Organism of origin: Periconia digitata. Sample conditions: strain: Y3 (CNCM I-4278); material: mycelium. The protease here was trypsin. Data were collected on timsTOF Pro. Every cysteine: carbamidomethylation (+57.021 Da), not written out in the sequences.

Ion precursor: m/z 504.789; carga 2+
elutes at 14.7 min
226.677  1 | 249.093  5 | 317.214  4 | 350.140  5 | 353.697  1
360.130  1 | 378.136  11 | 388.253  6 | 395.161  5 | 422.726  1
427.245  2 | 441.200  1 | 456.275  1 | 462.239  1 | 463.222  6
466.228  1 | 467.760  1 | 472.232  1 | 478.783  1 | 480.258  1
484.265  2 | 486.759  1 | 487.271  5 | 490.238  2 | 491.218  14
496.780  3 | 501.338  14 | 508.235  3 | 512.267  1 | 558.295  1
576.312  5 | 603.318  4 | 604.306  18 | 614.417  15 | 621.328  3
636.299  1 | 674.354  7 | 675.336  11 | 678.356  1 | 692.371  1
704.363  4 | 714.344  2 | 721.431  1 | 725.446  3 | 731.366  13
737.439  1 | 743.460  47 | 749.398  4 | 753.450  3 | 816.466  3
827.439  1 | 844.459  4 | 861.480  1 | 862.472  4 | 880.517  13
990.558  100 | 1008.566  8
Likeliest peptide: QHEILAGLK, probability 0.99
Modifications: none | Calculated monoisotopic mass: 1007.5764 Da | Intensity explained: 54% | From protein: Rho GDP-dissociation inhibitor (PDIGIT_LOCUS1896, A0A9W4U5P2) | Position in protein: 142-150 | Neutral mass: 1007.563 Da
Assignments: b2-NH3 = 249.09; y3 = 317.21; b3-NH3 = 378.14; y4 = 388.25; b3 = 395.16; b8-H2O^2 = 422.73; b4-H2O = 490.24; b4-NH3 = 491.22; y5 = 501.34; b5-H2O = 603.32; b5-NH3 = 604.31; y6 = 614.42; b5 = 621.33; b6-H2O = 674.35; b6-NH3 = 675.34; b6 = 692.37; y7-H2O = 725.45; b7-H2O = 731.37; y7 = 743.46; b7 = 749.40; b8-H2O = 844.46; b8 = 862.47; y8 = 880.52